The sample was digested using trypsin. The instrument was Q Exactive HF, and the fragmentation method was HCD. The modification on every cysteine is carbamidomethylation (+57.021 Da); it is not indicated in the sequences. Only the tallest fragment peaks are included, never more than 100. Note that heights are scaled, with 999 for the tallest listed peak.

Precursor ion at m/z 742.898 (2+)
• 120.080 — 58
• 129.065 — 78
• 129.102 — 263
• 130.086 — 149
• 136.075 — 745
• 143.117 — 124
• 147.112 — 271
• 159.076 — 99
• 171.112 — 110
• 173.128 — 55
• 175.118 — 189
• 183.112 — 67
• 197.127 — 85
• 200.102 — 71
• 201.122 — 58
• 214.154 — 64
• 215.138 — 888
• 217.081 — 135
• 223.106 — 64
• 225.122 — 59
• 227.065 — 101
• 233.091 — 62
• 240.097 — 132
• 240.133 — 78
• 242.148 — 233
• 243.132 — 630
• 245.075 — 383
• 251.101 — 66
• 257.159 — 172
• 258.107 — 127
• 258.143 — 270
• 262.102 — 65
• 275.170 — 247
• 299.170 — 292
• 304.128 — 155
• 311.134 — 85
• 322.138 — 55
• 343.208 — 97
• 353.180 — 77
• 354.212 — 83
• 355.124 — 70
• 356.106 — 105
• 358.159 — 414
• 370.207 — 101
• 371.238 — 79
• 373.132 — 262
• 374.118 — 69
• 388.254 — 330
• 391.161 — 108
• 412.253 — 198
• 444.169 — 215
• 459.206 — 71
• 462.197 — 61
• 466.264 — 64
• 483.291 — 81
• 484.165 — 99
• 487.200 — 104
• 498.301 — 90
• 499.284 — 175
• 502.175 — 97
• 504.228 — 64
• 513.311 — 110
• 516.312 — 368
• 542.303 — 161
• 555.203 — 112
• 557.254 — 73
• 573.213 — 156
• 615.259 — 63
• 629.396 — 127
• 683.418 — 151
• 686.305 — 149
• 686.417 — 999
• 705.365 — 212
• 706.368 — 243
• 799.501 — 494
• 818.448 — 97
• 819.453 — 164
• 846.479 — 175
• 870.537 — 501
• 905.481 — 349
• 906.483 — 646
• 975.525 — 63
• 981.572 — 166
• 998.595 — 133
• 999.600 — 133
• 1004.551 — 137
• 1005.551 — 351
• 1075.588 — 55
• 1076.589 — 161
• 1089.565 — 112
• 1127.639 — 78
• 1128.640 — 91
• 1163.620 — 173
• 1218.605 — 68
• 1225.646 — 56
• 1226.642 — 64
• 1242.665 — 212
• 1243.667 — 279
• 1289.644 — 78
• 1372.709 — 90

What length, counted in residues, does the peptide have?
Number of residues: 13.

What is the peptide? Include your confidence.
IEDEQAIGIQLQK
Confidence: 99%

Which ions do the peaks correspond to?
* 129.102 = y1-H2O
* 130.086 = y1-NH3
* 147.112 = y1
* 215.138 = a2
* 225.122 = b2-H2O
* 242.148 = internal AIG
* 243.132 = b2
* 257.159 = y2-H2O
* 258.143 = y2-NH3
* 275.170 = y2
* 299.170 = internal GIQ
* 355.124 = internal DEQ-H2O
* 356.106 = internal EDE-H2O
* 358.159 = b3
* 370.207 = internal QLQ
* 373.132 = internal DEQ
* 374.118 = internal EDE
* 388.254 = y3
* 412.253 = internal IGIQ
* 444.169 = internal DEQA
* 459.206 = a4
* 483.291 = internal IQLQ
* 487.200 = b4
* 498.301 = y4-H2O
* 499.284 = y4-NH3
* 502.175 = internal EDEQ
* 516.312 = y4
* 615.259 = b5
* 629.396 = y5
* 686.417 = y6
* 799.501 = y7
* 870.537 = y8
* 981.572 = y9-NH3
* 998.595 = y9
* 999.600 = y9+i
* 1127.639 = y10
* 1128.640 = y10+i
* 1225.646 = y11-NH3
* 1226.642 = y11-NH3+i
* 1242.665 = y11
* 1243.667 = y11+i